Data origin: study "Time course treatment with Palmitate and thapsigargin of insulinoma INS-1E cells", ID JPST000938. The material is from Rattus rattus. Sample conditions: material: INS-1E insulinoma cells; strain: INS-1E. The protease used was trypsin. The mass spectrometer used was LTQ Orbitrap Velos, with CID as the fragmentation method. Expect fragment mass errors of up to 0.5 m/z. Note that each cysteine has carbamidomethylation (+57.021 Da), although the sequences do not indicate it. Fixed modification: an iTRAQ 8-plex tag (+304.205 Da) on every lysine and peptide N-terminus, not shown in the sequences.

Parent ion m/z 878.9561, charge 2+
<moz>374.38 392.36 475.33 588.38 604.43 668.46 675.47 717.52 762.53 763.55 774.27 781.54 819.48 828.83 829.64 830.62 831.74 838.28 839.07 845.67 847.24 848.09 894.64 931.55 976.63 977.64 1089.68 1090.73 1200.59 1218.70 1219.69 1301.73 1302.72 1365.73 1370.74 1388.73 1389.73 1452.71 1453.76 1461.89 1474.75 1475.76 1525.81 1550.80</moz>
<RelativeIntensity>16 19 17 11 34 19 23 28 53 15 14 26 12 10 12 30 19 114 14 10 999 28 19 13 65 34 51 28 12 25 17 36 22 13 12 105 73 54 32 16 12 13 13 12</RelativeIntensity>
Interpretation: SM[Oxidation]ELLTSSLNEGR (90%)
Modified residues: oxidation on M2 | Mass error: -0.2 ppm | Backbone bonds with an ion: 9 of 12 | From protein: Elongation factor-like GTPase 1 (Efl1, A6JCK4) | Protein positions: 775-787 | Order not shown by the fragments: N10-R13
Interpreted peaks:
b1: 392.36
y4: 475.33
y5: 588.38
b3: 668.46
y6: 675.47
y7: 762.53
b4: 781.54
b5: 894.64
y9: 976.63
y10: 1089.68
y10 M+1: 1090.73
y11: 1218.70
y11 M+1: 1219.69